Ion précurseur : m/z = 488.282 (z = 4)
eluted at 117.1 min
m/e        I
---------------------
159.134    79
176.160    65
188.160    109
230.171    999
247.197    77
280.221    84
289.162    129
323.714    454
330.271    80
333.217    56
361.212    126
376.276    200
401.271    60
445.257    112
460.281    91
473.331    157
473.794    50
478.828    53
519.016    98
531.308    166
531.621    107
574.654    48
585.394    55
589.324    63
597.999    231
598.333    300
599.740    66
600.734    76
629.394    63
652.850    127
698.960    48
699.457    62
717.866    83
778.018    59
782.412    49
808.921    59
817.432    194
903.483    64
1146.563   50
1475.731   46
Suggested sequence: [+229.1629]-MVEK[+229.1629]DQDGGRK[+229.1629]
Confidence in the match: firm, 99%
Mods: a TMT 6/10/11-plex tag on the N-terminus, a TMT 6/10/11-plex tag on K4 and a TMT 6/10/11-plex tag on K11
Protein's organism: Mus musculus
Neutral mass: 1949.099 Da
Residues the ladder does not order: Q6-D7, G8-R10
Assigned peaks: 230.171 -> intact tag; 323.714 -> y4++; 333.217 -> a1; 361.212 -> b1; 376.276 -> y1; 445.257 -> y6++; 460.281 -> b2; 473.794 -> b4++; 531.308 -> b5++; 589.324 -> b3; 629.394 -> y4-NH3; 652.850 -> b7++

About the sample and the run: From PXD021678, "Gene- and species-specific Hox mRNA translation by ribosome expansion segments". The sample was prepared from Mus musculus. The sample: strain: C3H/10T1/2; material: cell lysate; extract: 4xS1m aptamer RNA pulldown, RNase A eluate. Protease for the digest: trypsin. Setup: LTQ Orbitrap Elite, HCD.